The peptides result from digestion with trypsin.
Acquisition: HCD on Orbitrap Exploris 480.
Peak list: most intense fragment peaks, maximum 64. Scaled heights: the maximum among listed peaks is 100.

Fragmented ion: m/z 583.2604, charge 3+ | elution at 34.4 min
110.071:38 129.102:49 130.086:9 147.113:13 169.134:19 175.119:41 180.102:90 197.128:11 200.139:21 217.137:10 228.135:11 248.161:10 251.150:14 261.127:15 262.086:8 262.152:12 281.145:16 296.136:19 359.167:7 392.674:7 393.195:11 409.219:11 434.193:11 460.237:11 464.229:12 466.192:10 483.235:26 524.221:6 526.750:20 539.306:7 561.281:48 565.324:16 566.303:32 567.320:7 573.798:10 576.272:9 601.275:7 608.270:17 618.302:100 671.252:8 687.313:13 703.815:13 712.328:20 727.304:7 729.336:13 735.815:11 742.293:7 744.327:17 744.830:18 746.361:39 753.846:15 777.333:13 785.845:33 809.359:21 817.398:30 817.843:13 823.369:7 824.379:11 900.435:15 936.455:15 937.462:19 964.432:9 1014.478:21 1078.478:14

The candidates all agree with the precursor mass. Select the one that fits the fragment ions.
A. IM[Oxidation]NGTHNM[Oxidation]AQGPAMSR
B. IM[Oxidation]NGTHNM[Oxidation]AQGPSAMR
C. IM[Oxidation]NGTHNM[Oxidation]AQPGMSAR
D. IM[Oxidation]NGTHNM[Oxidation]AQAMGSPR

A. Series b and y, matched ions: 18 for A, 16 for B, 14 for C and 14 for D.

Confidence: 0.99
Peak assignments:
175.119: y1
262.152: y2
393.195: y3
464.229: y4
561.281: y5
281.145: y5++
618.302: y6
746.361: y7
817.398: y8
964.432: y9
1078.478: y10
608.270: y11++
687.313: y13++
744.327: y14++
817.843: y15++
261.127: b2
392.674: b7++
466.192: b8++
601.275: y6-NH3
729.336: y7-NH3
900.435: y9-CH4SO
1014.478: y10-CH4SO
576.272: y11-CH4SO++
712.328: y14-CH4SO++
735.815: y14-NH3++
785.845: y15-CH4SO++
197.128: b2-CH4SO
262.086: internal M[Oxidation]N
296.136: internal GTH
110.071: imm. H
744.830: y14++ M+1